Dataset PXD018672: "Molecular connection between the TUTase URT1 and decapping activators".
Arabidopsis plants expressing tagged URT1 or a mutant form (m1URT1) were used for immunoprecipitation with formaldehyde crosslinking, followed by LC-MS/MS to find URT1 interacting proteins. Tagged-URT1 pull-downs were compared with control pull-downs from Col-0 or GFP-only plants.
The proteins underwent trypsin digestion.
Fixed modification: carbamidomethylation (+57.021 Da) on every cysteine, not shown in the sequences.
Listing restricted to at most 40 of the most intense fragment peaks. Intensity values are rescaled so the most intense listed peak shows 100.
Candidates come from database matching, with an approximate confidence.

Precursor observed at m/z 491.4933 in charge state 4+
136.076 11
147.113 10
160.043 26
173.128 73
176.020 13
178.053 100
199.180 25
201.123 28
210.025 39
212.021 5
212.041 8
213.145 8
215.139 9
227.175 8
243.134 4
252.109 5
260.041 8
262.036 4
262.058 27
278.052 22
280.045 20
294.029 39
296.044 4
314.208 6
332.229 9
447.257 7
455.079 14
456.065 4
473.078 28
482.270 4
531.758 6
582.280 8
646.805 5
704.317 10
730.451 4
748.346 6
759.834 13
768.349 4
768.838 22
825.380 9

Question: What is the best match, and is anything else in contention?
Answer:
1. SLLLEDETGEKDAN(+0.98)DGKK 95%

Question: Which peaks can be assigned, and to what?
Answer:
147.113	y1
173.128	a2
201.123	b2
314.208	b3
332.229	y3
447.257	y4
531.758	y10(2+)
582.280	y11(2+)
646.805	y12(2+)
704.317	y13(2+)
748.346	y7
759.834	y14-H2O(2+)
768.838	y14(2+)
825.380	y15(2+)

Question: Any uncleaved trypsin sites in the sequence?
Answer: After K11 and K17; 2 in total.

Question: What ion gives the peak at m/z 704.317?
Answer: That peak, m/z 704.317, is y13(2+): the last 13 residues (DETGEKDANDGKK), charge 2+.

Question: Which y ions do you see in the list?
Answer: y1, y3, y4, y7, y10, y11, y12, y13, y14 and y15.

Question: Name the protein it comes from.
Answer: UTP:RNA uridylyltransferase 1 (URT1, O64642), residues 377 to 394; it is shared, with other genes numbering 3.